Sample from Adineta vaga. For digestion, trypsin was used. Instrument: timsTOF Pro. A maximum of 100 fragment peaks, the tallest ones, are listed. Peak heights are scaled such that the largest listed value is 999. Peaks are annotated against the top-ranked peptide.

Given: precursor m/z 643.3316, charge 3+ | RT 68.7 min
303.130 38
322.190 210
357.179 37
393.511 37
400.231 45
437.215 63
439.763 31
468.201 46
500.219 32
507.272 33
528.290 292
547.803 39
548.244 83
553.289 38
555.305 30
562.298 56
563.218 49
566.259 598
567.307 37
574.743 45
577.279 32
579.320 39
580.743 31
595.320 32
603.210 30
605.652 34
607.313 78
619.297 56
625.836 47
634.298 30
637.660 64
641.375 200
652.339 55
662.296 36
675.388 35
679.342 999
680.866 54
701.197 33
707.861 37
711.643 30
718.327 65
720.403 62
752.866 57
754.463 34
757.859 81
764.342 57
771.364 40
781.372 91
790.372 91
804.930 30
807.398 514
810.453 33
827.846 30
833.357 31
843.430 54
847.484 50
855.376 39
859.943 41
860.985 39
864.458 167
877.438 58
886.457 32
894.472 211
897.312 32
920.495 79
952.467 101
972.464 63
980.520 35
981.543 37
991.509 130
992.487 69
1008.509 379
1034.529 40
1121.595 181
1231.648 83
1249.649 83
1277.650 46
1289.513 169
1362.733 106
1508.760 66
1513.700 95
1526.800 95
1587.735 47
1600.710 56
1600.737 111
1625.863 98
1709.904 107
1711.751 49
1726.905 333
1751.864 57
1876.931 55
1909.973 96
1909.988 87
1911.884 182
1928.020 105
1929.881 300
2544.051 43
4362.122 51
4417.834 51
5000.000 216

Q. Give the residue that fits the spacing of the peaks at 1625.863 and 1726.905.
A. That is a gap of 101.042, so it matches threonine (T) (residue mass 101.048).

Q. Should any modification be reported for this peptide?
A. None.

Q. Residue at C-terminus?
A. Arginine, written R.

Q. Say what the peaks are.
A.
  322.190 y2 +FR
  437.215 y3 +D
  566.259 y4 +E
  679.342 y5 +I
  807.398 y6 +Q
  920.495 y7 +L
  1034.529 y8 +N
  1625.863 y13
  1726.905 y14 +T
  303.130 b3 +SNT
  652.339 b6 +IVH
  781.372 b7 +E
  894.472 b8 +L
  1008.509 b9 +N
  1121.595 b10 +L
  1249.649 b11 +Q
  1362.733 b12 +I
  877.438 b15(2+) +EDF
  548.244 y4-H2O
  790.372 y6-NH3
  804.930 y13-NH3(2+)
  1709.904 y14-NH3
  1231.648 b11-H2O
  980.520 a9
  637.660 parent-NH3(3+)
  357.179 internal ELN

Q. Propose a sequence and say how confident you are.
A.
- SNTIVHELNLQIEDFR 0.99

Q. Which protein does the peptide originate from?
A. C2 domain-containing protein (EDS130_LOCUS13234, A0A814EFP3, Adineta ricciae), residues 325 to 340; it is shared, with other genes numbering 1.

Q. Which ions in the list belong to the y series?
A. y2, y3, y4, y5, y6, y7, y8, y13 and y14.